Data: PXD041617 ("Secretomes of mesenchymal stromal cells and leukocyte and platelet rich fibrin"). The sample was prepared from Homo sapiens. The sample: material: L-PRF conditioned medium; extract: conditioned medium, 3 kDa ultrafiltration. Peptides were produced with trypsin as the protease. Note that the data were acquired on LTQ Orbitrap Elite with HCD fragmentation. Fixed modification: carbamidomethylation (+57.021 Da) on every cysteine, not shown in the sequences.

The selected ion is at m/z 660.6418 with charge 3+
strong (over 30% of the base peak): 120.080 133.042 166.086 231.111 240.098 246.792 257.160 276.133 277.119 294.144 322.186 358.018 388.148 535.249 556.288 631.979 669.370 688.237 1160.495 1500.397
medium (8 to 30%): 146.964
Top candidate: AIHYALNCCGLAGGVEQF (prob. 90%)
Modifications: only the fixed ones | Chemical formula: C86H130N24O26S2 | Explained intensity: 59% | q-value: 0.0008 | Protein: CD9 antigen (CD9, P21926) | Position in protein: 145-162
Peaks accounted for: 120.080 immonium F; 133.042 immonium C(cam); 166.086 y1; 276.133 y2-H2O; 277.119 y2-NH3; 294.144 y2; 322.186 b3; 556.288 b5; 669.370 b6; 1160.495 b10